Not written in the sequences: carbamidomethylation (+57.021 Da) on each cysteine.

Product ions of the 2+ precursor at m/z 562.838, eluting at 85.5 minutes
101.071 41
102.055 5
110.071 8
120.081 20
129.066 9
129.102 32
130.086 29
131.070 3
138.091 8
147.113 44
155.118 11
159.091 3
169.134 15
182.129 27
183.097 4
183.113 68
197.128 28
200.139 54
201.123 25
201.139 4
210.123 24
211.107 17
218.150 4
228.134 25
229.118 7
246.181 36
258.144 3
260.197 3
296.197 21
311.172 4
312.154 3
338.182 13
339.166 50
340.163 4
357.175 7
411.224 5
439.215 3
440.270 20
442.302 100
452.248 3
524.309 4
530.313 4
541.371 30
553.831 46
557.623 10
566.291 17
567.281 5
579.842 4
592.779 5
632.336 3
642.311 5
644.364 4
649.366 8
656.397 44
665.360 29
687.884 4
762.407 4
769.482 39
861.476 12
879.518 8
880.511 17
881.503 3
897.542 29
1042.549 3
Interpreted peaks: 442.302 = y4; 200.139 = a2; 339.166 = b3-NH3; 553.831 = prec-H2O 2+; 147.113 = y1; 656.397 = y6; 101.071 = a1; 769.482 = y7; 246.181 = y2; 129.102 = y1-H2O; 541.371 = y5; 130.086 = y1-NH3; 665.360 = b6-H2O; 897.542 = y8; 197.128 = internal-VP; 201.123 = internal-LD-CO; 228.134 = b2; 210.123 = b2-H2O; 296.197 = internal-VPV; 440.270 = y8-H2O 2+; 880.511 = y8-NH3; 211.107 = b2-NH3; 566.291 = b5-H2O; 169.134 = internal-VP-CO; 338.182 = b3-H2O; 861.476 = b8-H2O; 357.175 = internal-QLD; 229.118 = internal-LD; 411.224 = internal-DVPV; 567.281 = b5-NH3; 762.407 = b7-H2O; 452.248 = b4-NH3; 312.154 = internal-DVP
Assignment: QVQLDVPVVK
Estimated probability: 99%
Modifications: none
Elemental formula: C51H89N13O15
Calculated mass: 1123.6601 Da
Organism: Homo sapiens

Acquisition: Biological source: Homo sapiens. Proteins analysed by LC-MS/MS on a Q Exactive. Conditions of this sample: method: Q Exactive, LC-MS/MS. Acquired with HCD fragmentation.